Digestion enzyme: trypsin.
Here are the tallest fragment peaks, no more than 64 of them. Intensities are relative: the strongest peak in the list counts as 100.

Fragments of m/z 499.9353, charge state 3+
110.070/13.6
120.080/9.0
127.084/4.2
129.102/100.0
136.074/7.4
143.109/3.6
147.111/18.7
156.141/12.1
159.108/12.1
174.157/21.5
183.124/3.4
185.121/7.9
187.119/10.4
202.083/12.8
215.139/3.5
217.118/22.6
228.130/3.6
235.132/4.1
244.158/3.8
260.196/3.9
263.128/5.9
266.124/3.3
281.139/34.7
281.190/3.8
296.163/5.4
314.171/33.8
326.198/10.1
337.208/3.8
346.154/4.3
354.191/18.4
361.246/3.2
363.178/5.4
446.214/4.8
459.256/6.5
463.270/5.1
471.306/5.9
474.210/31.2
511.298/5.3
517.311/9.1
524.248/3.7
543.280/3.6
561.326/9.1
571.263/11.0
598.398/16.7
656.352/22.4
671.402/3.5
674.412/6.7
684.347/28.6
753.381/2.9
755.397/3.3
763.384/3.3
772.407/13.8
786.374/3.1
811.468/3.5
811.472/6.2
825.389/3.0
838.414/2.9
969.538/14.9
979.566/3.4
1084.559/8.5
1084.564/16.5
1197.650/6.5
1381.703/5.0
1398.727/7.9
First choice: VSNIDGTHIAETLK, 0.50; else VSNIDGTHLAETLK, 0.50
These differ only by I and L, which have the same mass.
Explained peaks, assuming the first: y1-H2O (129.10), y12 2+ (656.35), y1 (147.11), y10 (1084.56), y9 (969.54), immonium H (110.07), y5 (561.33), y13 (1398.73), y6 (674.41), y11 (1197.65), y13-NH3 (1381.70), y2 (260.20), y7 (811.47), y3 (361.25)